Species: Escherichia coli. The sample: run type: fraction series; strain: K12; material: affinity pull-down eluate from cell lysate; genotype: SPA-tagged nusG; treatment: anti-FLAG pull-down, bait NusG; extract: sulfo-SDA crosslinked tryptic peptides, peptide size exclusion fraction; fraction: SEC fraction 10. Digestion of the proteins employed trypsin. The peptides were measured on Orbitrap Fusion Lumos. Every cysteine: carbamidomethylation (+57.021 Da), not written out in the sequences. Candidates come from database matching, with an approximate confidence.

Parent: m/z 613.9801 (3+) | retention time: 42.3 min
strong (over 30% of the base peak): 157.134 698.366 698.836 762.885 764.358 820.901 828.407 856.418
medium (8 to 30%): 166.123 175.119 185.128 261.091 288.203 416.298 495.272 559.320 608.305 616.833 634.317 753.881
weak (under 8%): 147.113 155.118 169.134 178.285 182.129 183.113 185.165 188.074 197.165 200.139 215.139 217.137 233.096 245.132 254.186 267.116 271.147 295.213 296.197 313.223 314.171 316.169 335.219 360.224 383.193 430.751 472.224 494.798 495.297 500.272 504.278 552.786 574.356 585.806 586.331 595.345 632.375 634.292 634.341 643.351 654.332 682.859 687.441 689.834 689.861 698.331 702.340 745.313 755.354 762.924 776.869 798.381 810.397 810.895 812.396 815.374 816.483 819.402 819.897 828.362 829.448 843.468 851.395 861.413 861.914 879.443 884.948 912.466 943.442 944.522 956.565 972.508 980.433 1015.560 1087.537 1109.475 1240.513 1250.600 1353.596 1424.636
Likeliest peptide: ALMEYDESLRSELRK
ID confidence: confident, 99%
Molecular formula: C78H130N22O27S | Monoisotopic mass: 1838.9196 Da | Backbone bonds with an ion: 10 of 14 | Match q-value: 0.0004 | Organism: Escherichia coli
Ions assigned: {"147.113": "y1", "157.134": "a2", "185.128": "b2", "200.139": "y3-NH3 2+", "217.137": "int LM-CO", "233.096": "int ME-CO", "245.132": "int LM", "261.091": "int ME", "316.169": "b3", "416.298": "y3", "494.798": "y8 2+", "495.297": "y8 2+ isotope", "559.320": "y9 2+", "608.305": "precursor-NH3 3+", "616.833": "y10 2+", "632.375": "y5", "698.366": "y11 2+", "753.881": "y12-H2O 2+", "762.885": "y12 2+", "819.402": "y13-H2O 2+", "819.897": "y13-NH3 2+", "828.407": "y13 2+", "884.948": "y14 2+", "1424.636": "b12"}